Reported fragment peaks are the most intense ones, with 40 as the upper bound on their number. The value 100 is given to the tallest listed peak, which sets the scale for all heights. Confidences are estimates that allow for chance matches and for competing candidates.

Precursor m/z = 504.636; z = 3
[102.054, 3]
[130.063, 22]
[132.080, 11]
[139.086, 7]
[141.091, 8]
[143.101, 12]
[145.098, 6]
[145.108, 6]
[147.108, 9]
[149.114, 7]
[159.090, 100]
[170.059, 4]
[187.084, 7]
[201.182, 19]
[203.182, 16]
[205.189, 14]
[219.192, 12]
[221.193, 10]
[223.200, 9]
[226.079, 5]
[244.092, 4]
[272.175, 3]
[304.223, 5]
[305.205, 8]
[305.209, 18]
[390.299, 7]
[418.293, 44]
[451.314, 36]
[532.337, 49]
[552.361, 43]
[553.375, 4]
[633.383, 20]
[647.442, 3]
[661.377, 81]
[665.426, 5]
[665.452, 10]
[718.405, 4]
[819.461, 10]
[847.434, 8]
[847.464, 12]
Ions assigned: 451.314 = y1 +K(+304.21), 552.361 = y2 +T, 665.452 = y3 +L, 418.293 = b1 +(+304.21)-I, 532.337 = b2 +N, 661.377 = b3 +E, 847.464 = b4 +W, 390.299 = a1, 633.383 = a3, 819.461 = a4, 226.079 = int. NE-H2O, 244.092 = int. NE, 102.054 = immonium E, 159.090 = immonium W, 305.209 = cleaved tag
Possible identities:
1. (+304.21)-INEWLTK(+304.21) 99%
Formula: C56[13C]14H114N16[15N]2O18
Calculated mass: 1510.8969 Da
Matched intensity: 67%
From protein: Caldesmon 1 (CALD1, A0ABI7WYJ1)
Protein's organism: Felis catus

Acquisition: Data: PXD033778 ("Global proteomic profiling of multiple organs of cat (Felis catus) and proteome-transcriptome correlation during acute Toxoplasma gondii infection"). Biological source: Felis catus. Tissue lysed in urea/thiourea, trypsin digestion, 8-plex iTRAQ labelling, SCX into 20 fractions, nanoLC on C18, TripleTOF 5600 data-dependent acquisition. Conditions of this sample: time: 7 days post-infection. For digestion, trypsin was used. Instrument of acquisition: TripleTOF 5600.